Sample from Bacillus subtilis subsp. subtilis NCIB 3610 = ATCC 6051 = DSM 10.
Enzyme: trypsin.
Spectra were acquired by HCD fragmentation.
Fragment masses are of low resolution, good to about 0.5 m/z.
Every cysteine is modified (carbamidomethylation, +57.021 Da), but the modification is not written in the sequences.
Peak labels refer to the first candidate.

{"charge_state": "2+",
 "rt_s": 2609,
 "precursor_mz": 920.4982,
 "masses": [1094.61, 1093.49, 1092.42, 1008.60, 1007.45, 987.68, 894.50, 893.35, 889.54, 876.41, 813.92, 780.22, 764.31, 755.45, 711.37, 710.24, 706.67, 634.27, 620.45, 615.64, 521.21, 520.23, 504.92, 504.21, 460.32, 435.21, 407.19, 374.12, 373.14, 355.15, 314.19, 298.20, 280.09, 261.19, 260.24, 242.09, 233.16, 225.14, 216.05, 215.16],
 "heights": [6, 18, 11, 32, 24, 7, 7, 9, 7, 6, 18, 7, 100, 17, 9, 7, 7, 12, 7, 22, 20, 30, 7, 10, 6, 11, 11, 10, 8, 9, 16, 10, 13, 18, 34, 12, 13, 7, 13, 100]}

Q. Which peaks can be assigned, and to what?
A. b2 at 215.16, y2-H2O at 242.09, y2 at 260.24, b3 at 314.19, y4 at 520.23, y5 at 634.27, y13^2+ at 764.31, y14^2+ at 813.92, y7 at 876.41, y9 at 1092.42, b10 at 1093.49, b10 M+1 at 1094.61

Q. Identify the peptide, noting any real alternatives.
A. {"TLVPSLHSEELNPYLK": "confident"}

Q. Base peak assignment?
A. That's b2 at m/z 215.16, in other words the first 2 residues (TL), charge 1+.